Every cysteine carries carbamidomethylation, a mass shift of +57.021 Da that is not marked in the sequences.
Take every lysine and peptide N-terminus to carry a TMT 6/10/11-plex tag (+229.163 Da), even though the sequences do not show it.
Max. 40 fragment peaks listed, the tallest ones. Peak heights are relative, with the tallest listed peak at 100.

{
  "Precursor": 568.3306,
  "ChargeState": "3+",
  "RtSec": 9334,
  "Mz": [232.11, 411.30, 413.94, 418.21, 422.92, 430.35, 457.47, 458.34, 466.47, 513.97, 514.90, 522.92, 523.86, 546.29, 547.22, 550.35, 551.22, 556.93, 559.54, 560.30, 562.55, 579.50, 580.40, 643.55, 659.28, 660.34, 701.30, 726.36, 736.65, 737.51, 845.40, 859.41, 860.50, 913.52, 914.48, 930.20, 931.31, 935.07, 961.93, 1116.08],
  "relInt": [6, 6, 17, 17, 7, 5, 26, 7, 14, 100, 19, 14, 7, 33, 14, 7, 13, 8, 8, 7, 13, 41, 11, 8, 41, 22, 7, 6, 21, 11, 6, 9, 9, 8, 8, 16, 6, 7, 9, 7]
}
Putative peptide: MLGLTVSLIQDAGR (90%)
PTMs: only the fixed ones
Explained intensity: 67%
Bond coverage: 6 of 13
Source protein: Peptidyl-tRNA hydrolase 2, mitochondrial (PTRH2, Q9Y3E5)
Protein positions: 135-148
Residues whose order the peaks leave open: M1-V6, D11-A12, G13-R14
Peak labels:
- 513.97: b8-H2O++
- 579.50: b9++
- 659.28: y6
- 546.29: y5
- 457.47: b7-H2O++
- 660.34: y6 iso1
- 736.65: b12++
- 418.21: y4
- 522.92: b8++
- 547.22: y5 iso1
- 466.47: b7++
- 562.55: prec-H2O+++
- 859.41: y8
- 643.55: b10++
- 913.52: b7-H2O
- 422.92: b6++
- 232.11: y2
- 430.35: y8++

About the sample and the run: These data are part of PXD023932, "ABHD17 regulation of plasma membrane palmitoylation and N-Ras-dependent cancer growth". Taxon: Homo sapiens. Recorded for this sample: strain: OCI-AML3; material: cells. Proteins were cut into peptides with trypsin. For these spectra the fragmentation method was CID. MS2 resolution: low (0.5 m/z tolerance).